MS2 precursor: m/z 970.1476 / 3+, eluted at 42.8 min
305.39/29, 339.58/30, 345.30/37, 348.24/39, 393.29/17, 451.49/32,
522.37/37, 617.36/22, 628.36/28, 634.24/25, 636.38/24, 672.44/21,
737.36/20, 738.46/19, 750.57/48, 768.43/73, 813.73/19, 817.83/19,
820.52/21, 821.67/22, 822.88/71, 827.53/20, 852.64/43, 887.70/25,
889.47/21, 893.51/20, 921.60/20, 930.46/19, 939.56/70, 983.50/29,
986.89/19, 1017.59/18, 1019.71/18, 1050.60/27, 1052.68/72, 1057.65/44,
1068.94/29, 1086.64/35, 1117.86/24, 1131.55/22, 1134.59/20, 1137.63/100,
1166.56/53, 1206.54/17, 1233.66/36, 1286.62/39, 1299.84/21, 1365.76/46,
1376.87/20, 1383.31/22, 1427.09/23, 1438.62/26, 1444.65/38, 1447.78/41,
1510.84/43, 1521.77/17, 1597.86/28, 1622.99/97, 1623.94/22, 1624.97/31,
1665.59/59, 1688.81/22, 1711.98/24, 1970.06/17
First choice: [iTRAQ8plex]-SIM[Oxidation]GLEGEDEGAISM[Oxidation]LSDNTAK[iTRAQ8plex]
Probability: 90%
Competing matches: none close
Formula: C106[13C]14H202N30[15N]2O46S2
Theoretical neutral mass: 2907.4303 Da
Mass error: -3.2 ppm
Backbone bonds with an ion: 9 of 21
Fragment annotation:
305.39/29 = ?, 339.58/30 = ?, 345.30/37 = ?, 348.24/39 = ?, 393.29/17 = ?, 451.49/32 = y1,
522.37/37 = y2, 617.36/22 = ?, 628.36/28 = ?, 634.24/25 = ?, 636.38/24 = ?, 672.44/21 = ?,
737.36/20 = y4, 738.46/19 = ?, 750.57/48 = ?, 768.43/73 = ?, 813.73/19 = ?, 817.83/19 = ?,
820.52/21 = ?, 821.67/22 = ?, 822.88/71 = ?, 827.53/20 = ?, 852.64/43 = y5, 887.70/25 = ?,
889.47/21 = ?, 893.51/20 = ?, 921.60/20 = y6-H2O, 930.46/19 = ?, 939.56/70 = y6, 983.50/29 = ?,
986.89/19 = ?, 1017.59/18 = ?, 1019.71/18 = ?, 1050.60/27 = ?, 1052.68/72 = y7, 1057.65/44 = ?,
1068.94/29 = ?, 1086.64/35 = b18 2+, 1117.86/24 = ?, 1131.55/22 = ?, 1134.59/20 = b19-H2O 2+, 1137.63/100 = b8,
1166.56/53 = ?, 1206.54/17 = ?, 1233.66/36 = ?, 1286.62/39 = y9, 1299.84/21 = ?, 1365.76/46 = ?,
1376.87/20 = ?, 1383.31/22 = ?, 1427.09/23 = ?, 1438.62/26 = b11, 1444.65/38 = ?, 1447.78/41 = ?,
1510.84/43 = ?, 1521.77/17 = ?, 1597.86/28 = ?, 1622.99/97 = b13, 1623.94/22 = b13 iso1, 1624.97/31 = ?,
1665.59/59 = ?, 1688.81/22 = ?, 1711.98/24 = ?, 1970.06/17 = b16

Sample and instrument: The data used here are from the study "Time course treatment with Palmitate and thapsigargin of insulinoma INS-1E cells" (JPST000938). Material from Rattus rattus was analysed. Sample details: material: INS-1E insulinoma cells; strain: INS-1E. Protein cleavage by trypsin. Which instrument and fragmentation? LTQ Orbitrap Velos and CID. The fragment scans are low resolution (about ±0.5 m/z).